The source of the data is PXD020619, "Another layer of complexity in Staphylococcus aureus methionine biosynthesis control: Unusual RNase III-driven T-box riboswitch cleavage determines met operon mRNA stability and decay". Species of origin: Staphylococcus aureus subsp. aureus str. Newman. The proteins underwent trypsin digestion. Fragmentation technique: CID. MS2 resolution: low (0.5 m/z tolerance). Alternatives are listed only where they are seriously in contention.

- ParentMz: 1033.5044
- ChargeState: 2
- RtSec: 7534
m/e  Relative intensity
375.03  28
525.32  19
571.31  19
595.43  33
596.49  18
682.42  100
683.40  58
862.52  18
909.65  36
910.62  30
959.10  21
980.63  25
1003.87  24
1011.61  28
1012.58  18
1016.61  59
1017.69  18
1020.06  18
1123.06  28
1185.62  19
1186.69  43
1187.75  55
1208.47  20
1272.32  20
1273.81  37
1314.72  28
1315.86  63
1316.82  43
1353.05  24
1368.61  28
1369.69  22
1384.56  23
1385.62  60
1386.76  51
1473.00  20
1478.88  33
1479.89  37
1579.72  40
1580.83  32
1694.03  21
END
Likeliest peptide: C(cam)DVITYEFENISAQQLK(+8)
ID confidence: probable, 90%
Competing matches: n/a
Modified residues: carbamidomethylation on C1 and a heavy SILAC label on K17 | Calculated monoisotopic mass: 2064.9918 Da | Error: +1.2 ppm | Matched intensity: 26% | Protein match: N5-carboxyaminoimidazole ribonucleotide synthase (purK, Q99V32) | Protein's organism: Staphylococcus aureus | Neutral mass: 2064.994 Da | Order not shown by the fragments: C1-V3, I4-Y6, F8-E9, N10-I11, A13-K17
Peak identities: 682.42 (y(6)) | 683.40 (y(6) M+1) | 909.65 (y(8)) | 595.43 (y(5)) | 375.03 (b(3)) | 1314.72 (y(11)) | 1384.56 (b(11)) | 1185.62 (y(10)) | 571.31 (b(5)-H2O)